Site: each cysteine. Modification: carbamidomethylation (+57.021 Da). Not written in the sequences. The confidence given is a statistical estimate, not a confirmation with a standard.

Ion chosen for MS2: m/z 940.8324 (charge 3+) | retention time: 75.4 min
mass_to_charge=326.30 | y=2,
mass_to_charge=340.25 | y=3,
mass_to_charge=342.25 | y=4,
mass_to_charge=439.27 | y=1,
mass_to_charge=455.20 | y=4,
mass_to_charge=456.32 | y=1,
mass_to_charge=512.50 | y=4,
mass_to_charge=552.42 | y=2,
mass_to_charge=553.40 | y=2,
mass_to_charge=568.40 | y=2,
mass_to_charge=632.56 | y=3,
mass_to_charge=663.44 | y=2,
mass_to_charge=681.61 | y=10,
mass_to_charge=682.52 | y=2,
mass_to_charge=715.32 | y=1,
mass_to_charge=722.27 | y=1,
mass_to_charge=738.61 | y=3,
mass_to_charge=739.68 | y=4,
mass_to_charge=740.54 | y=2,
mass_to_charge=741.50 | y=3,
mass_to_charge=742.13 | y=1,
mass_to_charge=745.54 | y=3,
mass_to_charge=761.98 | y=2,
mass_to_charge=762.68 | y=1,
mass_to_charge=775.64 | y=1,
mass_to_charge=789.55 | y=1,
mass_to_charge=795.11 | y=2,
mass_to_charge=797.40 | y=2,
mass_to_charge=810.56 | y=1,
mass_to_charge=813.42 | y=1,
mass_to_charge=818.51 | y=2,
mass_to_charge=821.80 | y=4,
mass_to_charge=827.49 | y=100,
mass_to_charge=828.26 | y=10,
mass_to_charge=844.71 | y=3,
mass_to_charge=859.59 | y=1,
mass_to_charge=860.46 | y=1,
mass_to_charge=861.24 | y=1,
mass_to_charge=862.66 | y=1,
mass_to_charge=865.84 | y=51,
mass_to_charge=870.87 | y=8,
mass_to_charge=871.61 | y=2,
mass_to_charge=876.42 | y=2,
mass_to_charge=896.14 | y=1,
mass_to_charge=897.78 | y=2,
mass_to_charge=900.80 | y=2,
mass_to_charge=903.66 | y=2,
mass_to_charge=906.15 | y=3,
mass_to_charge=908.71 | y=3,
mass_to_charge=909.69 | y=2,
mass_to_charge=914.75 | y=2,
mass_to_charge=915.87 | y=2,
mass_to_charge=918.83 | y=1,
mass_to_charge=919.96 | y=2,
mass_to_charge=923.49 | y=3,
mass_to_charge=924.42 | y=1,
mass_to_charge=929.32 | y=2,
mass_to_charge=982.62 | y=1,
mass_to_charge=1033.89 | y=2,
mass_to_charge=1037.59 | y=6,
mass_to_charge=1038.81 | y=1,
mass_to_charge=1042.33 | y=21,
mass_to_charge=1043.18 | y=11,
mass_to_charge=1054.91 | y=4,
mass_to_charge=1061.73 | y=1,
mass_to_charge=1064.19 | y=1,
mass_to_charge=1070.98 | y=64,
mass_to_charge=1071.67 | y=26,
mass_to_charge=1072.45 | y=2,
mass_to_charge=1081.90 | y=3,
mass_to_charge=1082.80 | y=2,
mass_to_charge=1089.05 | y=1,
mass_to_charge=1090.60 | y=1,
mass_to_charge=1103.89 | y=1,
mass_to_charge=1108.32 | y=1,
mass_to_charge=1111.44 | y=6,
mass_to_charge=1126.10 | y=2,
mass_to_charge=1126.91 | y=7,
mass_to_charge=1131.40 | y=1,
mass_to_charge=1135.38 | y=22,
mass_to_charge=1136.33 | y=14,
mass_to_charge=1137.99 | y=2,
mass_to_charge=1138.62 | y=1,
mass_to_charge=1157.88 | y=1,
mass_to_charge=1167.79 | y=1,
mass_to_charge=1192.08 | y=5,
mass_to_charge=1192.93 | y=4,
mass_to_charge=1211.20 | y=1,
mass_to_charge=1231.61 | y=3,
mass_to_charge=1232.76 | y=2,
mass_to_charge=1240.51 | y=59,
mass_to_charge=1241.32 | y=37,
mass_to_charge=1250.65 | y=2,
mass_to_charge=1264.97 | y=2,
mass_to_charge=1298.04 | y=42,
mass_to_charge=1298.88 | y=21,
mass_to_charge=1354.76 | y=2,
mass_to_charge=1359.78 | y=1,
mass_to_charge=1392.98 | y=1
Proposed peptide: LLDPLEGPFVFDNVKVEYIQTVER (firm)
Formula: C131H202N30O39; Monoisotopic mass: 2819.4745 Da; Mass error: +0.3 ppm; Matched intensity: 60%; Bonds covered: 11 of 23; Source protein: Uncharacterized protein (Tb08.5H5.480, Q57UJ2); Protein's organism: Trypanosoma brucei; Precursor neutral mass: 2819.475 Da; Residues the ladder does not order: P4-L5, P8-F9, V10-D12, N13-V16, Q20-R24
Fragment assignments:
  342.25 b3
  552.42 b5
  632.56 y5
  681.61 b6
  738.61 b7
  739.68 y12++
  745.54 y6
  827.49 y21+++
  865.84 y22+++
  908.71 y7
  909.69 y7 isotope
  919.96 y15++
  1037.59 y8
  1042.33 y17++
  1070.98 y18++
  1135.38 y19++
  1240.51 y21++
  1298.04 y22++

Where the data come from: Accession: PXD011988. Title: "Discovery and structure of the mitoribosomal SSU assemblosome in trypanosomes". Sampled organism(s): Trypanosoma brucei brucei TREU927. Sample details: strain: TREU927; material: affinity-purified mitoribosomal small subunit assembly intermediate. Digestion enzyme: trypsin. MS instrument: LTQ Orbitrap Elite. Low-resolution MS/MS; allow 0.5 m/z on fragment masses.